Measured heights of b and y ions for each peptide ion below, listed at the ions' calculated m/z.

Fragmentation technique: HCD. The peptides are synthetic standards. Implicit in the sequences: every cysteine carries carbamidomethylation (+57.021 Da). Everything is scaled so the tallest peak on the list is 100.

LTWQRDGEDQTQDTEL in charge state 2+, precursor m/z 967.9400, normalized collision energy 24
x = 215.139 | h = 19 | id = b2
x = 261.145 | h = 23 | id = y2
x = 362.192 | h = 28 | id = y3
x = 477.219 | h = 20 | id = y4
x = 529.277 | h = 6 | id = b4
x = 605.278 | h = 29 | id = y5
x = 615.281 | h = 10 | id = b10++
x = 665.805 | h = 14 | id = b11++
x = 685.378 | h = 36 | id = b5
x = 706.325 | h = 30 | id = y6
x = 729.834 | h = 30 | id = b12++
x = 787.348 | h = 78 | id = b13++
x = 800.405 | h = 29 | id = b6
x = 834.384 | h = 8 | id = y7
x = 837.871 | h = 100 | id = b14++
x = 857.426 | h = 14 | id = b7
x = 860.874 | h = 38 | id = y14++
x = 902.393 | h = 79 | id = b15++
x = 911.398 | h = 6 | id = y15++
x = 949.411 | h = 8 | id = y8
x = 986.469 | h = 60 | id = b8
x = 1101.496 | h = 64 | id = b9
x = 1135.475 | h = 4 | id = y10
x = 1229.555 | h = 88 | id = b10
x = 1330.602 | h = 71 | id = b11
x = 1406.603 | h = 19 | id = y12
x = 1458.661 | h = 59 | id = b12
x = 1534.662 | h = 12 | id = y13
x = 1573.688 | h = 46 | id = b13
x = 1674.735 | h = 15 | id = b14
x = 1720.741 | h = 5 | id = y14

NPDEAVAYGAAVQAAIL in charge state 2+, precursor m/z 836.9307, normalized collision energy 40
x = 132.102 | h = 100 | id = y1
x = 212.103 | h = 82 | id = b2
x = 245.186 | h = 84 | id = y2
x = 527.210 | h = 57 | id = b5
x = 626.278 | h = 40 | id = b6
x = 697.315 | h = 57 | id = b7
x = 917.400 | h = 79 | id = b9
x = 988.437 | h = 40 | id = b10
x = 1059.474 | h = 51 | id = b11

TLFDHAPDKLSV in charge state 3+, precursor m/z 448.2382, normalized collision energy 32
x = 118.086 | h = 27 | id = y1
x = 205.118 | h = 100 | id = y2
x = 215.139 | h = 44 | id = b2
x = 307.650 | h = 8 | id = b5++
x = 318.202 | h = 6 | id = y3
x = 329.692 | h = 11 | id = y6++
x = 433.740 | h = 41 | id = y8++
x = 446.297 | h = 15 | id = y4
x = 491.254 | h = 21 | id = y9++
x = 561.324 | h = 9 | id = y5
x = 564.788 | h = 47 | id = y10++
x = 614.293 | h = 4 | id = b5
x = 621.330 | h = 11 | id = y11++
x = 658.377 | h = 91 | id = y6
x = 685.330 | h = 4 | id = b6
x = 729.414 | h = 34 | id = y7
x = 866.473 | h = 10 | id = y8
x = 981.500 | h = 4 | id = y9

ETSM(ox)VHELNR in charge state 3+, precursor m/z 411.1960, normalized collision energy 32
x = 175.119 | h = 15 | id = y1
x = 231.098 | h = 1 | id = b2
x = 289.162 | h = 16 | id = y2
x = 334.677 | h = 100 | id = y5++
x = 384.212 | h = 39 | id = y6++
x = 402.246 | h = 42 | id = y3
x = 457.729 | h = 23 | id = y7++
x = 472.213 | h = 1 | id = b8++
x = 501.245 | h = 50 | id = y8++
x = 531.289 | h = 82 | id = y4
x = 551.769 | h = 4 | id = y9++
x = 668.347 | h = 63 | id = y5
x = 767.416 | h = 26 | id = y6
x = 914.451 | h = 1 | id = y7

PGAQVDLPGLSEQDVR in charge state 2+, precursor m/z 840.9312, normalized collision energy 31
x = 155.081 | h = 9 | id = b2
x = 175.119 | h = 12 | id = y1
x = 226.119 | h = 16 | id = b3
x = 274.187 | h = 22 | id = y2
x = 354.177 | h = 34 | id = b4
x = 453.246 | h = 23 | id = b5
x = 517.273 | h = 2 | id = y4
x = 568.273 | h = 26 | id = b6
x = 646.315 | h = 4 | id = y5
x = 681.357 | h = 15 | id = b7
x = 733.348 | h = 11 | id = y6
x = 835.431 | h = 3 | id = b9
x = 903.453 | h = 7 | id = y8
x = 1000.506 | h = 100 | id = y9
x = 1113.590 | h = 23 | id = y10
x = 1228.617 | h = 31 | id = y11
x = 1327.685 | h = 13 | id = y12
x = 1407.675 | h = 3 | id = b14

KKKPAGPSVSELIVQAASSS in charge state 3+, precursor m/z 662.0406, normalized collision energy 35
x = 106.050 | h = 13 | id = y1
x = 129.102 | h = 23 | id = b2++
x = 193.082 | h = 30 | id = y2
x = 257.197 | h = 6 | id = b2
x = 280.114 | h = 7 | id = y3
x = 351.151 | h = 1 | id = y4
x = 385.292 | h = 4 | id = b3
x = 397.748 | h = 2 | id = b8++
x = 422.188 | h = 2 | id = y5
x = 447.282 | h = 4 | id = b9++
x = 490.798 | h = 2 | id = b10++
x = 553.382 | h = 2 | id = b5
x = 555.319 | h = 17 | id = b11++
x = 610.404 | h = 2 | id = b6
x = 611.861 | h = 63 | id = b12++
x = 668.403 | h = 100 | id = b13++
x = 717.938 | h = 50 | id = b14++
x = 781.967 | h = 24 | id = b15++
x = 794.488 | h = 2 | id = b8
x = 817.485 | h = 17 | id = b16++
x = 853.004 | h = 9 | id = b17++
x = 893.557 | h = 4 | id = b9
x = 896.520 | h = 3 | id = b18++
x = 928.510 | h = 1 | id = y19++
x = 980.589 | h = 1 | id = b10
x = 1109.631 | h = 3 | id = b11
x = 1222.715 | h = 4 | id = b12
x = 1335.799 | h = 2 | id = b13
x = 1434.868 | h = 1 | id = b14

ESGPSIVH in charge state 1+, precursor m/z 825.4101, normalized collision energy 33
x = 156.077 | h = 97 | id = y1
x = 255.145 | h = 100 | id = y2
x = 274.103 | h = 7 | id = b3
x = 368.229 | h = 12 | id = y3
x = 458.188 | h = 12 | id = b5
x = 552.314 | h = 16 | id = y5
x = 571.272 | h = 19 | id = b6
x = 609.336 | h = 21 | id = y6
x = 670.341 | h = 16 | id = b7
x = 696.367 | h = 9 | id = y7

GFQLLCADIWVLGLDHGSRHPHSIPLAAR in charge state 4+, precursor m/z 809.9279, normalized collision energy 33
x = 175.119 | h = 25 | id = y1
x = 205.097 | h = 40 | id = b2
x = 333.156 | h = 100 | id = b3
x = 432.756 | h = 5 | id = y8++
x = 446.240 | h = 38 | id = b4
x = 481.283 | h = 15 | id = y9++
x = 527.330 | h = 9 | id = y5
x = 559.324 | h = 13 | id = b5
x = 607.659 | h = 7 | id = y17+++
x = 678.377 | h = 9 | id = y19+++
x = 699.889 | h = 10 | id = y13++
x = 740.403 | h = 19 | id = y20+++
x = 768.419 | h = 94 | id = y14++
x = 778.098 | h = 16 | id = y21+++
x = 816.440 | h = 22 | id = y22+++
x = 825.932 | h = 17 | id = y15++
x = 840.119 | h = 18 | id = y23+++
x = 882.474 | h = 15 | id = y16++
x = 893.463 | h = 60 | id = y24+++
x = 910.985 | h = 60 | id = y17++
x = 931.157 | h = 28 | id = y25+++
x = 961.558 | h = 13 | id = y9
x = 967.527 | h = 69 | id = y18++
x = 968.852 | h = 15 | id = y26+++
x = 1017.061 | h = 42 | id = y19++
x = 1110.101 | h = 51 | id = y20++
x = 1166.643 | h = 16 | id = y21++
x = 1224.156 | h = 11 | id = y22++
x = 1259.675 | h = 12 | id = y23++
x = 1339.690 | h = 8 | id = y24++

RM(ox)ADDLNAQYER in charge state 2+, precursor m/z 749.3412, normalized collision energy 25
x = 175.119 | h = 48 | id = y1
x = 490.208 | h = 76 | id = b4
x = 605.235 | h = 80 | id = b5
x = 666.321 | h = 14 | id = y5
x = 832.362 | h = 9 | id = b7
x = 893.448 | h = 100 | id = y7
x = 903.399 | h = 10 | id = b8
x = 1008.474 | h = 89 | id = y8
x = 1031.458 | h = 19 | id = b9
x = 1194.521 | h = 10 | id = b10
x = 1194.539 | h = 10 | id = y10
x = 1323.563 | h = 35 | id = b11
x = 1341.574 | h = 13 | id = y11

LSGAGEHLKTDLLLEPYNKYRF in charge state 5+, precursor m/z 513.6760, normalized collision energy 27
x = 166.086 | h = 57 | id = y1
x = 201.123 | h = 23 | id = b2
x = 243.134 | h = 6 | id = y5+++
x = 307.176 | h = 3 | id = y4++
x = 322.187 | h = 19 | id = y2
x = 364.198 | h = 8 | id = y5++
x = 445.914 | h = 4 | id = b13+++
x = 448.243 | h = 4 | id = y10+++
x = 485.251 | h = 14 | id = y3
x = 494.256 | h = 100 | id = y7++
x = 497.769 | h = 5 | id = b10++
x = 555.283 | h = 22 | id = b11++
x = 558.777 | h = 19 | id = y8++
x = 600.661 | h = 4 | id = y14+++
x = 611.825 | h = 24 | id = b12++
x = 613.346 | h = 13 | id = y4
x = 615.319 | h = 67 | id = y9++
x = 638.356 | h = 7 | id = y15+++
x = 652.305 | h = 6 | id = b7
x = 668.367 | h = 15 | id = b13++
x = 671.861 | h = 33 | id = y10++
x = 684.042 | h = 13 | id = y16+++
x = 727.389 | h = 17 | id = y5
x = 728.403 | h = 24 | id = y11++
x = 746.064 | h = 37 | id = y18+++
x = 769.743 | h = 32 | id = y19+++
x = 785.917 | h = 5 | id = y12++
x = 788.750 | h = 25 | id = y20+++
x = 789.430 | h = 14 | id = b15++
x = 836.441 | h = 8 | id = y13++
x = 890.452 | h = 7 | id = y6
x = 987.505 | h = 22 | id = y7
x = 1116.547 | h = 4 | id = y8

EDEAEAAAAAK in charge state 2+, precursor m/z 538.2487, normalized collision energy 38
x = 147.113 | h = 38 | id = y1
x = 216.134 | h = 2 | id = y5++
x = 218.150 | h = 56 | id = y2
x = 245.077 | h = 45 | id = b2
x = 289.187 | h = 60 | id = y3
x = 360.224 | h = 48 | id = y4
x = 374.119 | h = 9 | id = b3
x = 431.261 | h = 54 | id = y5
x = 445.157 | h = 5 | id = b4
x = 502.298 | h = 100 | id = y6
x = 631.341 | h = 66 | id = y7
x = 702.378 | h = 67 | id = y8
x = 831.421 | h = 14 | id = y9
x = 946.448 | h = 7 | id = y10

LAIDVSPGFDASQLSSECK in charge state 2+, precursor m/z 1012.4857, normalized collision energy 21
x = 147.113 | h = 2 | id = y1
x = 185.128 | h = 8 | id = b2
x = 298.213 | h = 5 | id = b3
x = 307.143 | h = 7 | id = y2
x = 413.239 | h = 23 | id = b4
x = 436.186 | h = 3 | id = y3
x = 512.308 | h = 40 | id = b5
x = 523.218 | h = 9 | id = y4
x = 599.340 | h = 54 | id = b6
x = 610.250 | h = 16 | id = y5
x = 696.393 | h = 3 | id = b7
x = 713.319 | h = 23 | id = y13++
x = 723.334 | h = 8 | id = y6
x = 753.414 | h = 2 | id = b8
x = 756.835 | h = 15 | id = y14++
x = 806.370 | h = 3 | id = y15++
x = 851.393 | h = 3 | id = y7
x = 863.883 | h = 7 | id = y16++
x = 900.483 | h = 6 | id = b9
x = 920.425 | h = 14 | id = y17++
x = 955.944 | h = 3 | id = y18++
x = 1009.462 | h = 7 | id = y9
x = 1015.509 | h = 4 | id = b10
x = 1086.547 | h = 3 | id = b11
x = 1124.489 | h = 11 | id = y10
x = 1173.579 | h = 2 | id = b12
x = 1271.557 | h = 2 | id = y11
x = 1301.637 | h = 4 | id = b13
x = 1328.579 | h = 7 | id = y12
x = 1414.721 | h = 4 | id = b14
x = 1425.631 | h = 100 | id = y13
x = 1501.753 | h = 2 | id = b15
x = 1512.663 | h = 48 | id = y14
x = 1611.732 | h = 5 | id = y15
x = 1726.759 | h = 4 | id = y16